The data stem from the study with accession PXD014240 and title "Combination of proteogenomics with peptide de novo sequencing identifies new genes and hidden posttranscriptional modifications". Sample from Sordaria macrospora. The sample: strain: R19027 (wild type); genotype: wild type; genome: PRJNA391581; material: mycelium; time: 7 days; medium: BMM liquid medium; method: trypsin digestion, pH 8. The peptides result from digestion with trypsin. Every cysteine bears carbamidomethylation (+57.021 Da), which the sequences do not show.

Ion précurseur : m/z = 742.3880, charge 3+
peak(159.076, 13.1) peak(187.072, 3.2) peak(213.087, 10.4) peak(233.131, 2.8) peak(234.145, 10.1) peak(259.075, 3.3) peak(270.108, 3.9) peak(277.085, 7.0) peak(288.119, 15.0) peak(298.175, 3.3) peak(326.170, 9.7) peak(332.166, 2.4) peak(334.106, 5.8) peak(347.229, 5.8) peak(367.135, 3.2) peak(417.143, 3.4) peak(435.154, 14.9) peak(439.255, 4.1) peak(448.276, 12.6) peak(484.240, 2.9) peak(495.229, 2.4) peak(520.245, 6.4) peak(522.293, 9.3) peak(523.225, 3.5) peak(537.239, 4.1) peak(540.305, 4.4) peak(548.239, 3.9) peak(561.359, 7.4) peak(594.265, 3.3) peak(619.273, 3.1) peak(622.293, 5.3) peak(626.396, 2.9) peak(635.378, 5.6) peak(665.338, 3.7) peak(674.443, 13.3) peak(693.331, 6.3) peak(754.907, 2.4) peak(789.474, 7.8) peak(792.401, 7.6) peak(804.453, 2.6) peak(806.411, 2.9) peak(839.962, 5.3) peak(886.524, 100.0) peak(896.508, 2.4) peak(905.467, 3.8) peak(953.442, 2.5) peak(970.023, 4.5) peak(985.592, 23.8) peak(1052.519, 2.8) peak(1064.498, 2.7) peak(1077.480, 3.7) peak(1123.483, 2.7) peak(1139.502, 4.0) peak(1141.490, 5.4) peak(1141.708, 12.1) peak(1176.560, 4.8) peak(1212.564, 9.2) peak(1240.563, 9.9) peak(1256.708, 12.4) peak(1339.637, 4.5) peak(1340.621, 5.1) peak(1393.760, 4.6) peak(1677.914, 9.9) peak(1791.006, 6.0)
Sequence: TGEM[Oxidation]IAVNHDGVVPDILTLSK
Conf.: 0.99
Modifications: oxidation on M4
Theoretical neutral mass: 2224.1409 Da
Precursor error: +0.6 ppm
Backbone bonds with an ion: 16 of 20
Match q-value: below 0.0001
Organism: Sordaria macrospora
Peak assignments:
m/z 159.076: b2
m/z 187.072: internal GE
m/z 213.087: internal PD
m/z 234.145: y2
m/z 259.075: internal EM[Oxidation]-18
m/z 270.108: b3-18
m/z 277.085: internal EM[Oxidation]
m/z 288.119: b3
m/z 326.170: internal PDI
m/z 332.166: internal M[Oxidation]IA
m/z 334.106: internal GEM[Oxidation]
m/z 347.229: y3
m/z 367.135: internal NHD
m/z 417.143: b4-18
m/z 435.154: b4
m/z 439.255: internal PDIL
m/z 448.276: y4
m/z 484.240: b5-64
m/z 520.245: a5
m/z 540.305: internal PDILT
m/z 548.239: b5
m/z 561.359: y5
m/z 619.273: b6
m/z 674.443: y6
m/z 789.474: y7
m/z 886.524: y8
m/z 985.592: y9
m/z 1123.483: b11-18
m/z 1141.490: b11
m/z 1176.560: b12-64
m/z 1212.564: a12
m/z 1240.563: b12
m/z 1256.708: y12
m/z 1339.637: b13
m/z 1393.760: y13
m/z 1677.914: y16
m/z 1791.006: y17